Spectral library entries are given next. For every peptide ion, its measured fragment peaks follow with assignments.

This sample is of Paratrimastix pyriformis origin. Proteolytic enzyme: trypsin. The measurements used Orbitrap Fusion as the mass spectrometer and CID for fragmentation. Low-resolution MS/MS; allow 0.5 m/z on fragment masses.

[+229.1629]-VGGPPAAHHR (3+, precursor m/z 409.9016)
  mz=158.10 | i=1
  mz=175.22 | i=7 | ion=y1
  mz=207.79 | i=1
  mz=209.09 | i=1
  mz=225.16 | i=3
  mz=225.94 | i=1
  mz=230.94 | i=1
  mz=234.51 | i=2
  mz=243.17 | i=2
  mz=248.20 | i=1
  mz=252.41 | i=2
  mz=258.07 | i=2
  mz=260.66 | i=9 | ion=y4++
  mz=270.05 | i=2
  mz=270.78 | i=16 | ion=b4++
  mz=274.14 | i=4
  mz=275.11 | i=2
  mz=308.23 | i=1
  mz=312.26 | i=11 | ion=y2
  mz=314.05 | i=1
  mz=319.28 | i=17 | ion=b5++
  mz=333.21 | i=2
  mz=338.69 | i=2
  mz=344.74 | i=4 | ion=y6++
  mz=345.47 | i=2
  mz=354.98 | i=8 | ion=b6++
  mz=367.16 | i=2
  mz=369.49 | i=1
  mz=374.04 | i=3
  mz=376.42 | i=3
  mz=378.10 | i=5
  mz=379.40 | i=3
  mz=380.20 | i=3
  mz=382.16 | i=2
  mz=382.95 | i=1
  mz=386.23 | i=5 | ion=b2
  mz=387.97 | i=2
  mz=389.07 | i=100
  mz=390.04 | i=6
  mz=391.87 | i=11
  mz=392.51 | i=2
  mz=393.13 | i=4 | ion=y7++
  mz=394.54 | i=9
  mz=395.32 | i=1
  mz=397.52 | i=2
  mz=398.67 | i=4
  mz=400.64 | i=2
  mz=404.09 | i=25 | ion=parent-H2O+++
  mz=427.03 | i=1
  mz=442.20 | i=2
  mz=443.31 | i=48 | ion=b3
  mz=444.46 | i=15 | ion=b3 M+1
  mz=445.40 | i=2
  mz=449.16 | i=12 | ion=y3
  mz=450.16 | i=6
  mz=454.27 | i=1
  mz=454.93 | i=8
  mz=458.72 | i=8 | ion=b8++
  mz=459.47 | i=4
  mz=460.22 | i=2
  mz=463.68 | i=1
  mz=484.24 | i=1
  mz=496.13 | i=1
  mz=512.38 | i=2
  mz=513.58 | i=4
  mz=514.44 | i=1
  mz=519.68 | i=2
  mz=520.33 | i=14 | ion=y4
  mz=521.32 | i=5 | ion=y4 M+1
  mz=527.35 | i=12 | ion=b9++
  mz=528.03 | i=4
  mz=530.91 | i=2
  mz=536.00 | i=5
  mz=537.04 | i=3
  mz=540.20 | i=5 | ion=b4
  mz=591.30 | i=9 | ion=y5
  mz=592.32 | i=3 | ion=y5 M+1
  mz=653.18 | i=1
  mz=688.37 | i=17 | ion=y6
  mz=689.61 | i=4
  mz=708.39 | i=5 | ion=b6
  mz=709.23 | i=1 | ion=b6 M+1
  mz=779.39 | i=7 | ion=b7
  mz=780.44 | i=3 | ion=b7 M+1
  mz=917.37 | i=1
How sure: secure

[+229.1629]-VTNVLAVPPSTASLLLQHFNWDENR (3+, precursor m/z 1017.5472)
  mz=347.11 | i=3
  mz=376.31 | i=3
  mz=418.21 | i=12 | ion=y3
  mz=499.79 | i=4
  mz=523.13 | i=5
  mz=532.93 | i=5
  mz=541.19 | i=7
  mz=544.15 | i=5
  mz=544.90 | i=3
  mz=548.37 | i=3
  mz=549.52 | i=3
  mz=558.81 | i=3
  mz=559.45 | i=6
  mz=584.02 | i=8
  mz=625.95 | i=6
  mz=636.34 | i=7
  mz=643.30 | i=13 | ion=b4
  mz=654.44 | i=4
  mz=662.50 | i=3
  mz=680.97 | i=4
  mz=702.22 | i=4
  mz=735.51 | i=4
  mz=740.40 | i=3
  mz=749.38 | i=4
  mz=756.27 | i=8
  mz=767.36 | i=5
  mz=768.98 | i=5
  mz=796.76 | i=4
  mz=800.41 | i=5
  mz=826.33 | i=4
  mz=827.42 | i=19 | ion=b6 or y13-H2O++
  mz=828.41 | i=4
  mz=830.78 | i=4
  mz=833.19 | i=6
  mz=837.02 | i=5
  mz=846.13 | i=4
  mz=861.43 | i=8
  mz=866.43 | i=5
  mz=880.15 | i=7
  mz=884.41 | i=4
  mz=885.43 | i=5
  mz=897.43 | i=4
  mz=924.09 | i=5
  mz=925.61 | i=3
  mz=926.71 | i=100 | ion=b7
  mz=928.00 | i=19
  mz=929.29 | i=8
  mz=933.68 | i=5
  mz=945.31 | i=5
  mz=949.75 | i=3
  mz=957.11 | i=4
  mz=960.41 | i=6
  mz=980.40 | i=12 | ion=y7
  mz=986.71 | i=6
  mz=990.54 | i=6
  mz=991.54 | i=3
  mz=994.63 | i=5
  mz=997.79 | i=4
  mz=999.68 | i=8
  mz=1004.89 | i=9
  mz=1005.78 | i=5
  mz=1035.66 | i=3
  mz=1049.85 | i=4
  mz=1054.34 | i=7
  mz=1063.21 | i=44 | ion=y18++
  mz=1064.24 | i=6
  mz=1067.23 | i=3
  mz=1090.16 | i=3
  mz=1101.34 | i=4
  mz=1109.77 | i=13 | ion=b19++
  mz=1112.50 | i=8 | ion=y19++
  mz=1117.50 | i=29 | ion=y8
  mz=1118.31 | i=7 | ion=y8 M+1
  mz=1154.70 | i=5
  mz=1166.62 | i=3 | ion=b20++
  mz=1171.63 | i=6
  mz=1173.92 | i=3
  mz=1204.74 | i=8 | ion=y21++
  mz=1220.01 | i=3
  mz=1225.13 | i=3
  mz=1227.62 | i=3 | ion=y9-H2O
  mz=1228.76 | i=3
  mz=1232.59 | i=3
  mz=1234.38 | i=3
  mz=1238.25 | i=4
  mz=1245.68 | i=21 | ion=y9
  mz=1246.55 | i=4 | ion=y9 M+1
  mz=1247.45 | i=4
  mz=1259.86 | i=5 | ion=b21++
  mz=1299.21 | i=4
  mz=1311.03 | i=4
  mz=1317.39 | i=8 | ion=b22++
  mz=1358.83 | i=7
  mz=1361.69 | i=5
  mz=1387.96 | i=3
  mz=1471.84 | i=4 | ion=y11
  mz=1494.65 | i=5
  mz=1707.87 | i=6
  mz=1771.66 | i=3
  mz=1877.88 | i=4
How sure: secure

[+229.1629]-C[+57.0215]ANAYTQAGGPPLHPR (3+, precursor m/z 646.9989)
  mz=212.26 | i=3
  mz=230.18 | i=11
  mz=272.26 | i=35 | ion=y2
  mz=276.18 | i=4
  mz=288.27 | i=4
  mz=310.43 | i=3
  mz=318.30 | i=5
  mz=323.78 | i=8 | ion=b4++
  mz=338.13 | i=3
  mz=358.66 | i=25
  mz=380.19 | i=4
  mz=382.77 | i=4
  mz=387.33 | i=16 | ion=y7++
  mz=391.11 | i=8
  mz=405.19 | i=11
  mz=409.28 | i=18 | ion=y3
  mz=415.77 | i=18 | ion=y8++
  mz=438.25 | i=11
  mz=446.08 | i=3
  mz=446.74 | i=31
  mz=451.34 | i=13 | ion=y9++
  mz=455.70 | i=33 | ion=y13+++ or b6++
  mz=456.61 | i=6
  mz=461.04 | i=3
  mz=464.11 | i=3
  mz=502.62 | i=3
  mz=506.77 | i=12
  mz=510.83 | i=25
  mz=515.51 | i=7 | ion=y10++
  mz=519.55 | i=11
  mz=532.98 | i=4
  mz=539.26 | i=3
  mz=546.40 | i=13 | ion=b8-H2O++
  mz=555.24 | i=65 | ion=b8++
  mz=559.38 | i=5
  mz=561.36 | i=5
  mz=566.00 | i=20 | ion=y11++
  mz=573.39 | i=3
  mz=575.24 | i=38 | ion=b3 or b9-H2O++
  mz=576.86 | i=3
  mz=583.78 | i=12 | ion=b9++
  mz=584.66 | i=4
  mz=590.12 | i=3
  mz=597.45 | i=3
  mz=598.35 | i=5
  mz=599.55 | i=3
  mz=602.30 | i=8
  mz=603.58 | i=14 | ion=b10-H2O++
  mz=612.22 | i=9 | ion=b10++
  mz=614.34 | i=16
  mz=615.09 | i=21
  mz=616.18 | i=4
  mz=617.18 | i=3
  mz=618.28 | i=14
  mz=619.52 | i=31 | ion=y5
  mz=620.84 | i=5
  mz=625.48 | i=4
  mz=626.32 | i=9
  mz=628.37 | i=3 | ion=b4-H2O
  mz=629.26 | i=5
  mz=630.14 | i=4
  mz=632.19 | i=3
  mz=635.37 | i=12
  mz=637.82 | i=8
  mz=638.44 | i=6
  mz=641.12 | i=11 | ion=parent-H2O+++
  mz=700.98 | i=4
  mz=716.46 | i=57 | ion=y6
  mz=717.45 | i=5 | ion=y6 M+1
  mz=718.95 | i=3
  mz=773.49 | i=29 | ion=y7
  mz=796.27 | i=7
  mz=797.10 | i=6
  mz=809.40 | i=54 | ion=b5
  mz=810.44 | i=3 | ion=b5 M+1
  mz=820.48 | i=14
  mz=825.63 | i=3
  mz=830.57 | i=100 | ion=y8
  mz=831.98 | i=23
  mz=832.95 | i=11
  mz=834.43 | i=90 | ion=b14++
  mz=835.29 | i=13
  mz=836.26 | i=5
  mz=866.35 | i=4
  mz=882.63 | i=3
  mz=891.86 | i=3
  mz=892.67 | i=7
  mz=901.58 | i=32 | ion=y9
  mz=902.72 | i=3 | ion=y9 M+1
  mz=903.92 | i=3
  mz=910.54 | i=27 | ion=b6
  mz=911.73 | i=3 | ion=b6 M+1
  mz=955.50 | i=5
  mz=1012.59 | i=3
  mz=1029.58 | i=7 | ion=y10
  mz=1038.80 | i=10
  mz=1109.57 | i=8 | ion=b8
  mz=1130.73 | i=3 | ion=y11
  mz=1166.59 | i=8 | ion=b9
  mz=1223.75 | i=22 | ion=b10
How sure: secure